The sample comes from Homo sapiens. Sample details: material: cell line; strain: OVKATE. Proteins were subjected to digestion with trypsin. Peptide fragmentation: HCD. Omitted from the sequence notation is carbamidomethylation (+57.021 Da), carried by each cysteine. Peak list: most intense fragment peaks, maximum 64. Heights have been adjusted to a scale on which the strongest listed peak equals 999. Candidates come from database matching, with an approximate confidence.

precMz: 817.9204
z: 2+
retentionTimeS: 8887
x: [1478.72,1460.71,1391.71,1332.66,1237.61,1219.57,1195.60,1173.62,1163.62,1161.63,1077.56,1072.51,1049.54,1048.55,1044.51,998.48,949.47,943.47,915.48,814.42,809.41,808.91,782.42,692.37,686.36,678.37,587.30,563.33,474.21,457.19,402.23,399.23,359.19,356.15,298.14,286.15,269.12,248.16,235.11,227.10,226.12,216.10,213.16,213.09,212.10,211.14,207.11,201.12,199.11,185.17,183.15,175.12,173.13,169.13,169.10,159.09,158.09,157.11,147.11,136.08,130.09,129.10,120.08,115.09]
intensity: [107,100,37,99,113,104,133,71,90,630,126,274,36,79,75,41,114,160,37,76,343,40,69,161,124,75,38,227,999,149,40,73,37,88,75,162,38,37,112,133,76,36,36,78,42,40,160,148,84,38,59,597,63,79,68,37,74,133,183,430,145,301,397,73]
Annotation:
m/z 120.08: immonium F
m/z 157.11: y(1)-H2O
m/z 158.09: y(1)-NH3
m/z 175.12: y(1)
m/z 185.17: int. LV-CO
m/z 213.16: int. LV
m/z 286.15: y(2)-NH3
m/z 359.19: b(3)
m/z 399.23: y(3)-NH3
m/z 457.19: b(4)-NH3
m/z 474.21: b(4)
m/z 563.33: y(4)
m/z 587.30: b(5)
m/z 686.36: b(6)
m/z 692.37: y(5)
m/z 808.91: prec-H2O++
m/z 809.41: prec-NH3++
m/z 814.42: b(7)
m/z 915.48: a(8)
m/z 943.47: b(8)
m/z 949.47: y(7)
m/z 1044.51: a(9)
m/z 1048.55: y(8)
m/z 1072.51: b(9)
m/z 1161.63: y(9)
m/z 1219.57: b(10)
m/z 1332.66: b(11)
m/z 1460.71: b(12)
m/z 1478.72: y(12)
Possible sequences:
- RAMDLVQEEFLQR - high
Calculated monoisotopic mass: 1633.8246 Da
Precursor mass error: +1.0 ppm
Bond coverage: 11 of 12
Source protein: MYG1 exonuclease (MYG1, Q9HB07)
Residues: 219-231